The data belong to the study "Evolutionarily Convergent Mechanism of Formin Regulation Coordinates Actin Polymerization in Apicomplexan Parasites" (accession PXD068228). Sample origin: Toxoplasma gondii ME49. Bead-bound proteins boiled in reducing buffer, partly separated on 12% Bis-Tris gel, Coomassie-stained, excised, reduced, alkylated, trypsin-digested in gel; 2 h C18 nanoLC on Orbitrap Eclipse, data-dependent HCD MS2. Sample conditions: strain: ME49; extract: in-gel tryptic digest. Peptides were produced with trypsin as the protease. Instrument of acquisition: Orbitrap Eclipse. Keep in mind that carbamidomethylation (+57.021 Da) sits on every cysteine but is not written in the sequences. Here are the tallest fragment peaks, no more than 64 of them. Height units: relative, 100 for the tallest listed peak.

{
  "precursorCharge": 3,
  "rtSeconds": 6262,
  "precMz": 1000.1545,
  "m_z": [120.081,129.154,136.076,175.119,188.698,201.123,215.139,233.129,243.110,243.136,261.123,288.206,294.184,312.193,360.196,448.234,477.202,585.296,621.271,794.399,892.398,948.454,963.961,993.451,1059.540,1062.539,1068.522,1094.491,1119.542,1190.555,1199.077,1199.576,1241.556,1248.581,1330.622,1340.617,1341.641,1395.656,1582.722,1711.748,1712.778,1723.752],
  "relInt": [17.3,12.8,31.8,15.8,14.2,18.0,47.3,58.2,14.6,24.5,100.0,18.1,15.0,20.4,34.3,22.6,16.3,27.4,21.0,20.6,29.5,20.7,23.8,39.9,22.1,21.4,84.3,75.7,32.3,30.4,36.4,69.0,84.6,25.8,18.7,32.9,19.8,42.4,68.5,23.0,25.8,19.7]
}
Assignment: ELPYVCTPLTLEGGQVFTTCFHCLR
Assignment confidence: high
PTMs: only the fixed ones | Theoretical neutral mass: 2997.4187 Da | Share of listed intensity explained: 73% | Backbone bonds with an ion: 15 of 24 | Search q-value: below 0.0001 | Protein match: Histone lysine methyltransferase, SET, putative (TGME49_292170, S8F0I2) | Protein's organism: Toxoplasma gondii
Interpreted peaks: 120.081 -> immonium F, 136.076 -> immonium Y, 175.119 -> y(1), 215.139 -> a(2), 233.129 -> int(PY-CO), 243.110 -> int(GGQ), 243.136 -> b(2), 261.123 -> int(PY), 288.206 -> y(2), 312.193 -> a(3), 448.234 -> y(3), 585.296 -> y(4), 621.271 -> y(9)++, 892.398 -> y(6), 993.451 -> y(7), 1068.522 -> y(18)++, 1094.491 -> y(8), 1190.555 -> y(20)-NH3++, 1199.077 -> y(20)++, 1199.576 -> y(20)++ isotope, 1241.556 -> y(9), 1248.581 -> y(21)++, 1340.617 -> y(10), 1582.722 -> y(13), 1711.748 -> y(14)